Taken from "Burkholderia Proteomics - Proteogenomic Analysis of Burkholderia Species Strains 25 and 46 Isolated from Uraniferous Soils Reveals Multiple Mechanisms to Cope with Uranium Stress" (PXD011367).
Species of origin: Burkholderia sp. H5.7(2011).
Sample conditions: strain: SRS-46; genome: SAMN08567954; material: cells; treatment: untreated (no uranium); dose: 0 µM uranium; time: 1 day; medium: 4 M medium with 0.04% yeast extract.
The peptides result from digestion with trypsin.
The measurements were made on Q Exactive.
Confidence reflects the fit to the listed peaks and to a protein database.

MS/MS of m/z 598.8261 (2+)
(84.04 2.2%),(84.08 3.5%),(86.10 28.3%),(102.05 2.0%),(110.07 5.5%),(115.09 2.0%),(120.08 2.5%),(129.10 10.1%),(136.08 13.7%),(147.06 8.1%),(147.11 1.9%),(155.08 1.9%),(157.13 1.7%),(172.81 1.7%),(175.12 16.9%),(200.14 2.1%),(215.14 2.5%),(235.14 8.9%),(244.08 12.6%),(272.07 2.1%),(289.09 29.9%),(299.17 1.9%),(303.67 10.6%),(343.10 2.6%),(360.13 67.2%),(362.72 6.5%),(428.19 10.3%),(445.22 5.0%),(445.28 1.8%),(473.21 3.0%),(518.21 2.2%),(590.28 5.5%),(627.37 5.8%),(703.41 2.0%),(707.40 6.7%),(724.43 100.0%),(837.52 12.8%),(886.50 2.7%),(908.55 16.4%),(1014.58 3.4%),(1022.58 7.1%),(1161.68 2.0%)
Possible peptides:
#1 [+43.0058]-MNALPPLLER (85%)
#2 none of these (15%)
Mods: carbamylation on the N-terminus | Theoretical neutral mass: 1195.6383 Da | Error: -0.6 ppm | Explained intensity: 75% | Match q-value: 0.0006 | Residues whose order the peaks leave open: P6-E9
Annotation:
724.43 → y6
360.13 → b3
289.09 → b2
86.10 → immonium L/I
175.12 → y1
908.55 → y8
837.52 → y7
147.06 → a1
1022.58 → y9
707.40 → y6-17
362.72 → y6(2+)
627.37 → y5
445.22 → a4
473.21 → b4
343.10 → b3-17
84.04 → immonium E-18
272.07 → b2-17
102.05 → immonium E
299.17 → int NAL